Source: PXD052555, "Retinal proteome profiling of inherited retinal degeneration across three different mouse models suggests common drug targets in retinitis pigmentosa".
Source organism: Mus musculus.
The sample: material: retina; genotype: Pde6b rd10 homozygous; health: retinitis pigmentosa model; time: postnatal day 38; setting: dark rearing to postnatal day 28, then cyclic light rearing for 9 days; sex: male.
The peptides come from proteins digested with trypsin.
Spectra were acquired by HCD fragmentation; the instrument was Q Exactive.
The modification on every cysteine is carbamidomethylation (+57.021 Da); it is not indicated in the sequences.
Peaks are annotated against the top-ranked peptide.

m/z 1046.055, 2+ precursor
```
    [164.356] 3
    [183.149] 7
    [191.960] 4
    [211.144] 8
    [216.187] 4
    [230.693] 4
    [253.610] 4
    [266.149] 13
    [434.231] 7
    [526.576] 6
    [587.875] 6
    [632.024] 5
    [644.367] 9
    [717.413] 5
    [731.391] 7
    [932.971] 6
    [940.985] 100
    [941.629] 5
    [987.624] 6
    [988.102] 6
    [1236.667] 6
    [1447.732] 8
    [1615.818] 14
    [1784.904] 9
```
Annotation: y4 (434.23), y7 +SPI (731.39), y15 (1615.82), y18++ +PPA (940.99), b2 +PL (211.14), b7 (644.37), b14 (1447.73), a2 (183.15), PPA internal (266.15)
Ranking:
- PLPPAPAPDEYLVSPITGEK (90%)
Modified residues: none | Elemental formula: C97H151N21O30 | Calculated monoisotopic mass: 2090.0936 Da | Matched intensity: 69% | Bond coverage: 6 of 19 | From protein: Splicing factor 3A subunit 1 (Sf3a1, Q8K4Z5) | Protein positions: 398-417 | Species: Mus musculus | Precursor neutral mass: 2090.095 Da | Order not shown by the fragments: P1-L2, P3-A5, P6-A7, P8-V13, P15-I16, T17-K20